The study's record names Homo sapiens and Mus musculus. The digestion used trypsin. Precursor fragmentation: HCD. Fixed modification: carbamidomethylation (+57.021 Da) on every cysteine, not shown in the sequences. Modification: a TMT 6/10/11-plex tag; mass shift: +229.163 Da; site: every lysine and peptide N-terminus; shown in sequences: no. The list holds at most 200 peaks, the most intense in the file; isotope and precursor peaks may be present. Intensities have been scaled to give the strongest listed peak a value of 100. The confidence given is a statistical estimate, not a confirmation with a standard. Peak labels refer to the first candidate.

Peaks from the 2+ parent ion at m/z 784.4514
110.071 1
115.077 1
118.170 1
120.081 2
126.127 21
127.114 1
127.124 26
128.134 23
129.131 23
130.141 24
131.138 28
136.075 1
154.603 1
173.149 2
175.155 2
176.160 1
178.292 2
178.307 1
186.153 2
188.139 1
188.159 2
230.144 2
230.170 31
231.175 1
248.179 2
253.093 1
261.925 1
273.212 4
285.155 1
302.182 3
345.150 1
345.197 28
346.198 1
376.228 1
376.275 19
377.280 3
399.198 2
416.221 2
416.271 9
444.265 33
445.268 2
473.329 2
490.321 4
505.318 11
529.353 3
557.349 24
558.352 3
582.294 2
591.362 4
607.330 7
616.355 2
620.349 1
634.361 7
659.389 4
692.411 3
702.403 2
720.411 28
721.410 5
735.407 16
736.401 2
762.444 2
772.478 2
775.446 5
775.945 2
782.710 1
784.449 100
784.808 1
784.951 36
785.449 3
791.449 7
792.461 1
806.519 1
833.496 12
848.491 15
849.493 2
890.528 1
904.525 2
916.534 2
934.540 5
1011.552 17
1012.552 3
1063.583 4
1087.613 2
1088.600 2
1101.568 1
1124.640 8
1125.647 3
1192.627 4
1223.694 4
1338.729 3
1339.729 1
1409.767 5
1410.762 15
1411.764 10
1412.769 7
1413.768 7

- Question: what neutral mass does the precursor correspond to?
  Applying (m/z − 1.00728) × 2 yields 1566.888 Da.

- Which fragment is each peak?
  [(126.127, "reporter ion"), (127.124, "reporter ion"), (128.134, "reporter ion"), (129.131, "reporter ion"), (130.141, "reporter ion"), (131.138, "reporter ion"), (136.075, "immonium Y"), (230.170, "cleaved tag"), (231.175, "cleaved tag iso1"), (345.197, "b1"), (346.198, "b1 iso1"), (376.275, "y1"), (377.280, "y1 iso1"), (416.271, "a2"), (444.265, "b2"), (445.268, "b2 iso1"), (505.318, "y2"), (529.353, "a3"), (557.349, "b3"), (558.352, "b3 iso1"), (616.355, "y3-H2O"), (634.361, "y3"), (702.403, "b4-H2O"), (720.411, "b4"), (721.410, "b4 iso1"), (735.407, "y4"), (775.446, "p-H2O 2+"), (775.945, "p-H2O 2+ iso1"), (784.449, "p 2+"), (784.951, "p 2+ iso1"), (785.449, "p 2+ iso2"), (833.496, "b5"), (848.491, "y5"), (849.493, "y5 iso1"), (916.534, "b6-H2O"), (934.540, "b6"), (1011.552, "y6"), (1012.552, "y6 iso1"), (1063.583, "b7"), (1124.640, "y7"), (1125.647, "y7 iso1"), (1192.627, "b8")]

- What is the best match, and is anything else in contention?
  1) DVIYLTEEK | very high

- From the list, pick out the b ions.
  b1, b2, b3, b4, b5, b6, b7 and b8.

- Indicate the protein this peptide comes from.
  Ubiquitin-protein ligase E3A (Ube3a, O08759, Mus musculus), residues 119 to 127.

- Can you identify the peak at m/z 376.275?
  At m/z 376.275 the ion is y1, which denotes the last residue (K), charge 1+.

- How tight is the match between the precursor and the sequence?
  Theory gives m/z 784.4528; the error is then -1.8 ppm.